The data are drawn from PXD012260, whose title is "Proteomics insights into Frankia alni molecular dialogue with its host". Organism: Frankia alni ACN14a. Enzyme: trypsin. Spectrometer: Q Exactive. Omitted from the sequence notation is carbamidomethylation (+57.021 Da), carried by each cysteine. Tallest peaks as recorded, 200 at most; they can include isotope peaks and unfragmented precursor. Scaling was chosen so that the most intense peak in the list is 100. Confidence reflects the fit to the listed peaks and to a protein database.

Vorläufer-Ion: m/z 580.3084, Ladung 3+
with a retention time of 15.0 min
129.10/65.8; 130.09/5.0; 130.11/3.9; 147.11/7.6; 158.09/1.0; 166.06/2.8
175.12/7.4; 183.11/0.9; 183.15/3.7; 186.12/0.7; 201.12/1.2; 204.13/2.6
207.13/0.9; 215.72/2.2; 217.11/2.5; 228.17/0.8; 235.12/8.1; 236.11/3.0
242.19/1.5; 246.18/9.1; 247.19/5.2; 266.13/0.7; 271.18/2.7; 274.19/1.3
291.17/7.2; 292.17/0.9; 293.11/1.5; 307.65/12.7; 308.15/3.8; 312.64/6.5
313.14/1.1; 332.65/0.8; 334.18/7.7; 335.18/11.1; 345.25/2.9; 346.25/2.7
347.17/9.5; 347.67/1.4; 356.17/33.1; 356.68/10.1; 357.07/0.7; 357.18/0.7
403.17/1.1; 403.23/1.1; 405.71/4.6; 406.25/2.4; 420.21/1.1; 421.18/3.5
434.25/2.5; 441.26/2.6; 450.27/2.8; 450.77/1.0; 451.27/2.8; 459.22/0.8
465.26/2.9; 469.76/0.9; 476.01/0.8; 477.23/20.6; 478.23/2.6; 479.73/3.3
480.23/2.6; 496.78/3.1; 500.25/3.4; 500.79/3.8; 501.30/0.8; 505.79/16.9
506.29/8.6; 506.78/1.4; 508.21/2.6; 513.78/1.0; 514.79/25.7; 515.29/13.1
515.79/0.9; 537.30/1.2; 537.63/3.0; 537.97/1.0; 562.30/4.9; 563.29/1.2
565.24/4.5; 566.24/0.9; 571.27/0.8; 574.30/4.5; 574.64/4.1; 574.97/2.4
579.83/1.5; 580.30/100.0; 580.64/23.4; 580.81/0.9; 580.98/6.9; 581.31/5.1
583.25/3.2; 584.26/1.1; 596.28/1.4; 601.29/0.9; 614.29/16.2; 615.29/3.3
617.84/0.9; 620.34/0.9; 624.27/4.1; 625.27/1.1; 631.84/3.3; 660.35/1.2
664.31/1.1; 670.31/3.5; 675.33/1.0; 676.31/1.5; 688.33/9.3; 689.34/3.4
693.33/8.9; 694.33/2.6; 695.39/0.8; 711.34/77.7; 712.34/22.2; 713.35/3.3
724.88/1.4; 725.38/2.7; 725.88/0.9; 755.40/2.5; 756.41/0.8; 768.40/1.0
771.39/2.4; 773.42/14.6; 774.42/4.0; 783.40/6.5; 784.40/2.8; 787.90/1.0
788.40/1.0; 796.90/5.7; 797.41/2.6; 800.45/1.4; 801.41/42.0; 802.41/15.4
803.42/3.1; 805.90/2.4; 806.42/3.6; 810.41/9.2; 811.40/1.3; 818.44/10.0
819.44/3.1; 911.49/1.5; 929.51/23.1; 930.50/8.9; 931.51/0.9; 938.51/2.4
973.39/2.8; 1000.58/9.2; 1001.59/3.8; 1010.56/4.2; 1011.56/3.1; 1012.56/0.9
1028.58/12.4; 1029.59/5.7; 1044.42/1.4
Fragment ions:
147.11 → y1 +K
204.13 → y2 +G
291.17 → y3 +S
420.21 → y4 +E
477.23 → y5 +G
614.29 → y6 +H
307.65 → y6^2
711.34 → y7 +P
356.17 → y7^2
810.41 → y8 +V
405.71 → y8^2
938.51 → y9 +K
469.76 → y9^2
620.34 → y12^2 +TSL
537.30 → y15^3 +VRD
500.25 → b4
601.29 → b5 +T
688.33 → b6 +S
801.41 → b7 +L
929.51 → b8 +K
465.26 → b8^2
1028.58 → b9 +V
514.79 → b9^2
631.84 → b11^2 +PH
724.88 → b13^2 +GE
768.40 → b14^2 +S
796.90 → b15^2 +G
129.10 → y1-H2O
130.09 → y1-NH3
186.12 → y2-H2O
459.22 → y5-H2O
596.28 → y6-H2O
693.33 → y7-H2O
347.17 → y7-H2O^2
670.31 → b6-H2O
783.40 → b7-H2O
911.49 → b8-H2O
1010.56 → b9-H2O
505.79 → b9-H2O^2
787.90 → b15-H2O^2
201.12 → a2
773.42 → a7
1000.58 → a9
574.30 → precursor-H2O^3
207.13 → internal PH-CO
228.17 → internal KV
235.12 → internal PH
242.19 → internal LK
421.18 → internal PHGE
508.21 → internal PHGES
565.24 → internal PHGESG
130.11 → y1-H2O M+1
292.17 → y3 M+1
308.15 → y6^2 M+1
347.67 → y7-H2O^2 M+1
356.68 → y7^2 M+1
357.18 → y7^2 M+2
478.23 → y5 M+1
506.29 → b9-H2O^2 M+1
515.29 → b9^2 M+1
566.24 → internal PHGESG M+1
574.64 → precursor-H2O^3 M+1
574.97 → precursor-H2O^3 M+2
615.29 → y6 M+1
689.34 → b6 M+1
694.33 → y7-H2O M+1
712.34 → y7 M+1
713.35 → y7 M+2
774.42 → a7 M+1
784.40 → b7-H2O M+1
788.40 → b15-H2O^2 M+1
797.41 → b15^2 M+1
802.41 → b7 M+1
803.42 → b7 M+2
930.50 → b8 M+1
931.51 → b8 M+2
1001.59 → a9 M+1
1011.56 → b9-H2O M+1
1012.56 → b9-H2O M+2
1029.59 → b9 M+1
Interpretation: EVRDTSLKVPHGESGK
Assignment confidence: 99%
Lower-ranked matches: n/a
Calculated monoisotopic mass: 1737.9010 Da | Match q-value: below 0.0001 | Protein: DNA-directed RNA polymerase subunit beta (rpoB, Q0RRT0) | Location: 797-812 | Protein's organism: Frankia alni | Residues the ladder does not order: V2-D4